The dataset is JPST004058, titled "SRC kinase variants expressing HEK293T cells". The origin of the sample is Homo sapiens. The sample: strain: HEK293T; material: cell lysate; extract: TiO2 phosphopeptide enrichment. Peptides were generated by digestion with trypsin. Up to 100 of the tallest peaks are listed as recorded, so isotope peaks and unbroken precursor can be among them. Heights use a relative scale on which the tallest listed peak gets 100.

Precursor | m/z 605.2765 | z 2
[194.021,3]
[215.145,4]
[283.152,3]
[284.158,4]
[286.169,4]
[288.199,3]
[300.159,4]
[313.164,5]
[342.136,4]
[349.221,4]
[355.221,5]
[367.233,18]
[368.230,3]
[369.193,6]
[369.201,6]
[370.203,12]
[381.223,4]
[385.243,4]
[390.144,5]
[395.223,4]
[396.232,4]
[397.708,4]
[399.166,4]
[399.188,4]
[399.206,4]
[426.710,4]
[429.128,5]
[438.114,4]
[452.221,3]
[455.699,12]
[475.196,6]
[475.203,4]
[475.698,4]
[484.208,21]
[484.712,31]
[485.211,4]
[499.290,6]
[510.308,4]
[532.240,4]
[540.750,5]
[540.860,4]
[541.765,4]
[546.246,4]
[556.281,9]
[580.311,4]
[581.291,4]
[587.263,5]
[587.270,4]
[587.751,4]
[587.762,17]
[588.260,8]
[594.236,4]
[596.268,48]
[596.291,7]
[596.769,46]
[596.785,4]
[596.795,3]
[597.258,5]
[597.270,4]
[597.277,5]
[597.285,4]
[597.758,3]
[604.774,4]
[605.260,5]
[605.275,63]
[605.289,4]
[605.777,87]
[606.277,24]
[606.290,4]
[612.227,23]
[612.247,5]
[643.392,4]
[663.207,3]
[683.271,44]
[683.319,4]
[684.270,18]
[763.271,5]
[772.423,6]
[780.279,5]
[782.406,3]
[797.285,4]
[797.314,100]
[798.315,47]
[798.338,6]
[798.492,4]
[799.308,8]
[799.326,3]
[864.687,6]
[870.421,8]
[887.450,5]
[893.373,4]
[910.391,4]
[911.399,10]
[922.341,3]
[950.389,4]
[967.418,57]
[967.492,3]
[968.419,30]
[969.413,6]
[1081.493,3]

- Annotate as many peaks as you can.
  797.314 y6+
605.777 prec++ 13C
605.275 prec++
967.418 y8+
596.268 prec-H2O++
798.315 y6+ 13C
596.769 prec-H2O++ 13C
683.271 y5+
968.419 y8+ 13C
606.277 prec++ 13C2
612.227 y4+
484.208 y8++
684.270 y5+ 13C
455.699 y7++
556.281 prec-H3PO4++
369.201 y3+
540.750 y9++
780.279 y6-NH3+
342.136 y5++
532.240 y9-NH3++
300.159 b3+
395.223 b4-H2O+
580.311 b6-H2O+
581.291 b6-NH3+
950.389 y8-NH3+
438.114 internal Y(+79.97)GH
910.391 y7+
893.373 y7-NH3+

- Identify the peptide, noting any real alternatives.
  1. EIGINAY(+79.97)GHR, probability 99%

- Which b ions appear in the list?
  b3.